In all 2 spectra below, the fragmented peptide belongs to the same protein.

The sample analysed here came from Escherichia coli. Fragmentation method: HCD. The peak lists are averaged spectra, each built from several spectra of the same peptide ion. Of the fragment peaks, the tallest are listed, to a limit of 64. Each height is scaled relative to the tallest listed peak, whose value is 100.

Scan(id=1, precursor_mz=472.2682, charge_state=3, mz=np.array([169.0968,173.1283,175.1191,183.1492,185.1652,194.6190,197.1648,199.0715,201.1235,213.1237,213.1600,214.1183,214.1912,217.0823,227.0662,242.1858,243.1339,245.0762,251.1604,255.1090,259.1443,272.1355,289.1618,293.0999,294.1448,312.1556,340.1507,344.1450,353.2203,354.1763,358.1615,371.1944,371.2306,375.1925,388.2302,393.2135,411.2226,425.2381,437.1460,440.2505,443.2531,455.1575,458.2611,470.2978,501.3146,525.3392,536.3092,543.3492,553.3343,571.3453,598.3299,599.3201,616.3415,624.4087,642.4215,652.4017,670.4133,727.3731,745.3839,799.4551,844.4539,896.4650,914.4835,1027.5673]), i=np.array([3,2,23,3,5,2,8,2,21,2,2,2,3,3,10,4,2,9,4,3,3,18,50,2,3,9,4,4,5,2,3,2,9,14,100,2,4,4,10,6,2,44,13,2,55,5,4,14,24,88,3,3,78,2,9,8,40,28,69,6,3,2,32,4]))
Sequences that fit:
  KLESLVEDLVNR (99%)
Interpreted peaks: 173.13 -> internal SL-CO, 175.12 -> y1+, 185.17 -> internal LV-CO, 194.62 -> y3++, 199.07 -> internal ES-H2O, 201.12 -> internal SL, 213.16 -> internal LV, 214.12 -> internal VN, 214.19 -> a2+, 217.08 -> internal ES, 227.07 -> internal ED-H2O, 242.19 -> b2+, 243.13 -> internal LE, 245.08 -> internal ED, 251.16 -> y4++, 272.14 -> y2-NH3+, 289.16 -> y2+, 340.15 -> internal EDL-H2O, 344.15 -> internal VED, 353.22 -> b3-H2O+, 358.16 -> internal EDL, 371.23 -> b3+, 388.23 -> y3+, 440.25 -> b4-H2O+, 443.25 -> internal LESL, 458.26 -> b4+, 501.31 -> y4+, 543.35 -> a5+, 553.33 -> b5-H2O+, 571.35 -> b5+, 598.33 -> y5-H2O+, 599.32 -> y5-NH3+, 616.34 -> y5+, 642.42 -> a6+, 652.40 -> b6-H2O+, 670.41 -> b6+, 727.37 -> y6-H2O+, 745.38 -> y6+, 799.46 -> b7+, 844.45 -> y7+, 896.47 -> b8-H2O+, 914.48 -> b8+, 1027.57 -> b9+

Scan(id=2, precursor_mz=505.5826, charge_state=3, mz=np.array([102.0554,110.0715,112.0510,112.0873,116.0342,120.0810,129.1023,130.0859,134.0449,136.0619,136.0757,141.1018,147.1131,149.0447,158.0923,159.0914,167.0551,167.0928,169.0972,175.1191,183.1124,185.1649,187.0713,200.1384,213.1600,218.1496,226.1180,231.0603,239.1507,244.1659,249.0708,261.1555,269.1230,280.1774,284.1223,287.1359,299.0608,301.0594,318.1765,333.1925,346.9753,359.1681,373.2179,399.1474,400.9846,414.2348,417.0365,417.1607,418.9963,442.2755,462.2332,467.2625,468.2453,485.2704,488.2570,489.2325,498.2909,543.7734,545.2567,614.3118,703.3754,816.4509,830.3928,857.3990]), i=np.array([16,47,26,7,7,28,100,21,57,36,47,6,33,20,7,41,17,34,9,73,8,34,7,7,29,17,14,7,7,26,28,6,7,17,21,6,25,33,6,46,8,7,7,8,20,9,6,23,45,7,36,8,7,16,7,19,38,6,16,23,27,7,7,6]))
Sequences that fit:
  KQVEEAGDKLPADD (99%)
Interpreted peaks: 102.06 -> Imm-E, 116.03 -> y1-H2O+, 120.08 -> b2-H2O++, 134.04 -> y1+, 231.06 -> y2-H2O+, 239.15 -> b2-H2O+, 249.07 -> y2+, 399.15 -> y4-H2O+, 417.16 -> y4+, 467.26 -> b4-H2O+, 468.25 -> b4-NH3+, 485.27 -> b4+, 614.31 -> b5+, 830.39 -> y8+, 857.40 -> b8+

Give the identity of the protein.
Chaperone protein DnaK (dnaK, P0A6Y8).

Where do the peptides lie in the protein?
KLESLVEDLVNR (304-315), KQVEEAGDKLPADD (548-561).

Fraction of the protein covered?
Out of 638 residues, 26; that is 4%.